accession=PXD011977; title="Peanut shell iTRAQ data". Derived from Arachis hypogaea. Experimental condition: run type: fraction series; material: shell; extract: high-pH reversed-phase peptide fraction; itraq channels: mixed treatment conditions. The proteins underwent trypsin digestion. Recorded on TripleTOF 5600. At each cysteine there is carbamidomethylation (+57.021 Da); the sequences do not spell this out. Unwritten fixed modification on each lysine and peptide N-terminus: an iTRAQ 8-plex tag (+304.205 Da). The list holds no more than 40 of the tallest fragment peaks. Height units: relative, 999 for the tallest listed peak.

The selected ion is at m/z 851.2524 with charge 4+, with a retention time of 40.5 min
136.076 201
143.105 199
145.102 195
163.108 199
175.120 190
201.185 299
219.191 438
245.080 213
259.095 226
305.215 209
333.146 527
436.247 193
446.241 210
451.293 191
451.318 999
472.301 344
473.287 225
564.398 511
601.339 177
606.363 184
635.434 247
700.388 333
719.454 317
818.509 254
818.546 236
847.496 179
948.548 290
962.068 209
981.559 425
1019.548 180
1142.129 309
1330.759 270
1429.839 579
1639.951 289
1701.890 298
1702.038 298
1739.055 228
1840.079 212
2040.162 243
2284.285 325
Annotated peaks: 451.318: y1, 1429.839: b7, 564.398: y2, 1639.951: b9, 1330.759: b6, 635.434: y3, 2040.162: b13, 1739.055: b10, 1840.079: b11, 962.068: b12-H2O++, 136.076: imm(Y), 436.247: b1
Candidates, best first:
  MALDYKVPIVTTVNGAIATAEAIK [good, 90%]
Mods: only the fixed ones | Precursor mass error: +1.0 ppm | Intensity explained: 36% | Backbone bonds with an ion: 10 of 23 | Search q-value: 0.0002 | Precursor neutral mass: 3400.980 Da | Order not fixed by the main ion series: A2-K6, P8-I9, T12-V13, N14-E21